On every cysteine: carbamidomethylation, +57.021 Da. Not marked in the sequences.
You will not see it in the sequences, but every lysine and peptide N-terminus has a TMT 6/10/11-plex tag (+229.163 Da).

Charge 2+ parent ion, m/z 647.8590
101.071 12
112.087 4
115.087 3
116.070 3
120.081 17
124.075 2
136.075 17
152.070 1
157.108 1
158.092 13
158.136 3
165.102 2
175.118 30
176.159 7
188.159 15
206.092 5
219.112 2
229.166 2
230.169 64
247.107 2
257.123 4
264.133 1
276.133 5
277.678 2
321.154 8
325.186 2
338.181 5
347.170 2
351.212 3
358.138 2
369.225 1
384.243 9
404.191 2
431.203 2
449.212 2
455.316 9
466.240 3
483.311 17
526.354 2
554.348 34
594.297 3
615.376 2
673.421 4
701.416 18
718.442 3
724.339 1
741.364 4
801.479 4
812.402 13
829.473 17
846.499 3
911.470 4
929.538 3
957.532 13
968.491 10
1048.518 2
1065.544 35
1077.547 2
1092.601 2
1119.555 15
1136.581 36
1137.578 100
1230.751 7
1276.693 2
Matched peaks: y1 +R at 175.118, y2 +Y at 338.181, y3 +Q at 466.240, y4 +Q at 594.297, y5 +F at 741.364, y6 +A at 812.402, y7 +V at 911.470, y8 +G at 968.491, b2 +PG at 384.243, b3 +V at 483.311, b4 +A at 554.348, b5 +F at 701.416, b6 +Q at 829.473, b7 +Q at 957.532, y1-H2O at 157.108, y1-NH3 at 158.092, y2-NH3 at 321.154, y3-NH3 at 449.212, y5-NH3 at 724.339, a3 at 455.316, a4 at 526.354, a5 at 673.421, a6 at 801.479, a7 at 929.538, int(AFQ) at 347.170, int(FQQ) at 404.191, imm Q at 101.071, imm R-NH3 at 112.087, imm F at 120.081, imm Y at 136.075, tag ion at 230.169
ID: PGVAFQQYR, high, 99%
Theoretical neutral mass: 1293.7033 Da
Explained intensity: 56%
Bonds covered: 8 of 8
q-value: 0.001
Protein: Laminin subunit gamma-1 (NEMVEDRAFT_v1g119462, A7SIF3)
Location: 594-602
Neutral mass: 1293.703 Da
Residues whose order the peaks leave open: none

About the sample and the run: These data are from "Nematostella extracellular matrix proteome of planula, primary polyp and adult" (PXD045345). Organism of origin: Nematostella vectensis. Sample conditions: material: decellularized mesoglea (extracellular matrix). Peptides were produced with trypsin as the protease. The experiment used Q Exactive as its mass spectrometer.